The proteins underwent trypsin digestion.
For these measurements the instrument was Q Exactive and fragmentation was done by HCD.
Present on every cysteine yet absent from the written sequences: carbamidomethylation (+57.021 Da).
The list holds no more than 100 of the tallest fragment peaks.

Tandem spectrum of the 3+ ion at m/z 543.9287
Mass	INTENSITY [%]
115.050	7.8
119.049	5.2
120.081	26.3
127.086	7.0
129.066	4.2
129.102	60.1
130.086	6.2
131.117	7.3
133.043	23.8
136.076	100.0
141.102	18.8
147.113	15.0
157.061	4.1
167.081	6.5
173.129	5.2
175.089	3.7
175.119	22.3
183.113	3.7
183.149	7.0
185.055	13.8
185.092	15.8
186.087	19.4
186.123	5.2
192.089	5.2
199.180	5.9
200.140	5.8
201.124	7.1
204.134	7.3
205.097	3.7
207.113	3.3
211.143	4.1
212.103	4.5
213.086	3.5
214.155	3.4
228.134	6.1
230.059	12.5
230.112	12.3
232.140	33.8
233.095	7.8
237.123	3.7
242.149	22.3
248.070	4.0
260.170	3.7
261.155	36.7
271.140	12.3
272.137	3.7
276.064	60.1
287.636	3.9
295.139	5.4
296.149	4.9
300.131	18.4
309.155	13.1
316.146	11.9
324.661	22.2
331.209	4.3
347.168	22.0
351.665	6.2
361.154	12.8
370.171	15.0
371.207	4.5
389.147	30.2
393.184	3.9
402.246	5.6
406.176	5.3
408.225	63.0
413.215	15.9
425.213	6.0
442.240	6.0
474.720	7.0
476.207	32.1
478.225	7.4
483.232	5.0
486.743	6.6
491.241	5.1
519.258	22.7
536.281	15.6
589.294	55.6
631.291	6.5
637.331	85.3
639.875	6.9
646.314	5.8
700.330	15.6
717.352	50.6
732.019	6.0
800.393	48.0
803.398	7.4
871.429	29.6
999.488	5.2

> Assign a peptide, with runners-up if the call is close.
CDIK[GG]QAYTQFGGK
Confidence: 99%
Lower-ranked matches: n/a

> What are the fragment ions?
y1+ (147.113); y2+ (204.134); y3+ (261.155); y4+ (408.225); y5+ (536.281); y6+ (637.331); y7+ (800.393); y8+ (871.429); y9+ (999.488); b2+ (276.064); b3+ (389.147); b4+ (631.291); b4++ (316.146); y1-H2O+ (129.102); y1-NH3+ (130.086); y2-H2O+ (186.123); y5-NH3+ (519.258); y9-H2O++ (491.241); a1+ (133.043); a2+ (248.070); a3+ (361.154); GG internal (115.050); FG internal (205.097); TQ-H2O internal (212.103); TQ internal (230.112); K[GG]QA internal (442.240); imm. F (120.081); imm. Y (136.076)